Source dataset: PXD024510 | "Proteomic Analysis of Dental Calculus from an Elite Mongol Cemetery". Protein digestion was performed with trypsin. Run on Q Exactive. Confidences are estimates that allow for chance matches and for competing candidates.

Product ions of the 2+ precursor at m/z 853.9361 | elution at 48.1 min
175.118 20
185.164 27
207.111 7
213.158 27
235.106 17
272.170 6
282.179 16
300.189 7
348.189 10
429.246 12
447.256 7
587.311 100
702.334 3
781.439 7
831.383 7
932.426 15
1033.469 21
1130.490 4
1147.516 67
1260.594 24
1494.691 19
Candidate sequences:
#1 IVSFINTTEDPSVER - 99%
Modified residues: none; Calculated monoisotopic mass: 1705.8523 Da; Error: +3.1 ppm; Cleavages seen: 10 of 14; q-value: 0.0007
Peak labels:
175.118 20 y1
185.164 27 a2
207.111 7 int(SF-CO)
213.158 27 b2
235.106 17 int(SF)
272.170 6 unknown
282.179 16 b3-H2O
300.189 7 b3
348.189 10 int(SFI)
429.246 12 b4-H2O
447.256 7 b4
587.311 100 y5
702.334 3 y6
781.439 7 unknown
831.383 7 y7
932.426 15 y8
1033.469 21 y9
1130.490 4 y10-NH3
1147.516 67 y10
1260.594 24 y11
1494.691 19 y13